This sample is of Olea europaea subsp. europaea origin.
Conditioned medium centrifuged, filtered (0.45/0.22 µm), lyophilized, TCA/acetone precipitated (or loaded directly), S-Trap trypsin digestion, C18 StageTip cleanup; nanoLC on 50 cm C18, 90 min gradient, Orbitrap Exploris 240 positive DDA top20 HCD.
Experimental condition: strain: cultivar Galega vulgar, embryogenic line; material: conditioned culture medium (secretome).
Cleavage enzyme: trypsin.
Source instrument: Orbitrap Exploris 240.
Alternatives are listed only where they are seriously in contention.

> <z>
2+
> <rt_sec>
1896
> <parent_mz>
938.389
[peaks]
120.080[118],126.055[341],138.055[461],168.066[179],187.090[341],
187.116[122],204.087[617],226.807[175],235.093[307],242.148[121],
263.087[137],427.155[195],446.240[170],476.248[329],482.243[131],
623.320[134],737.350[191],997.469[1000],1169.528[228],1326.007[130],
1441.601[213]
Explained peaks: 120.080 Imm-F, 235.093 a2, 263.087 b2, 476.248 y4, 623.320 y5, 737.350 y6, 997.469 y8, 1169.528 y10
Peptide: MMGDGGGTGDPYNFSQNK (strong)
PTMs: none | Molecular formula: C77H114N22O29S2 | Matched intensity: 43% | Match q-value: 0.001 | Source protein: HIPL1 -like (OLEA9_A062383, A0A8S0RKQ5) | Observed mass: 1874.763 Da | Termini: one end was not made by the enzyme | Order not fixed by the main ion series: G3-T8, G9-D10, P11-Y12, S15-K18